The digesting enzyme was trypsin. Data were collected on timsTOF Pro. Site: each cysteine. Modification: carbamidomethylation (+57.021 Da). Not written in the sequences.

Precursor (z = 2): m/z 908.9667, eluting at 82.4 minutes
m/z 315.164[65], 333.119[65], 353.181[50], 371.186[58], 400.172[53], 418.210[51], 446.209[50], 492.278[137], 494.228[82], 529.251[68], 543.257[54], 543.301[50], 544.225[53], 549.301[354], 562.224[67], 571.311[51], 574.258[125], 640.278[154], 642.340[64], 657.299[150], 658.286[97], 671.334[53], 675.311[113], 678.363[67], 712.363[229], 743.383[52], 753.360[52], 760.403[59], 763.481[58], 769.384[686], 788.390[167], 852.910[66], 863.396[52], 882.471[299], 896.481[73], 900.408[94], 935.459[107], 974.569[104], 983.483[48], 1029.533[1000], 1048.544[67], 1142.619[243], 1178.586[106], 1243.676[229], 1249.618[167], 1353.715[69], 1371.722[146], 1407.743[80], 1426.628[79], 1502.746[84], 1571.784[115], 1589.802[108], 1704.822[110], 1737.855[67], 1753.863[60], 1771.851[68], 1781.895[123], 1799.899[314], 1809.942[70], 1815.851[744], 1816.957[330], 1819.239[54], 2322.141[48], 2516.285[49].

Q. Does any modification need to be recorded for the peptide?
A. The answer is no.

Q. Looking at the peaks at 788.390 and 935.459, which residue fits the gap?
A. Subtraction gives 147.069, which matches the residue mass of phenylalanine (F) (147.068).

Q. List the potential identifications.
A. INSMQTIFLGYGPTFK
Certainty: 99%

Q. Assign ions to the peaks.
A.
1029.533: y9
769.384: y7
549.301: y5
882.471: y8
1142.619: y10
712.363: y6
1243.676: y11
788.390: b7
657.299: b6-H2O
1371.722: y12
492.278: y4
574.258: b5
1571.784: y14-H2O
675.311: b6
1589.802: y14
935.459: b8
658.286: b6-NH3
1502.746: y13
1353.715: y12-H2O
1048.544: b9
333.119: int. NSM
315.164: b3
760.403: a7
418.210: a4
446.209: b4

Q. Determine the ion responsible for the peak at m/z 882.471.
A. m/z 882.471 is assigned as y8, that is, the last 8 residues (LGYGPTFK), charge 1+.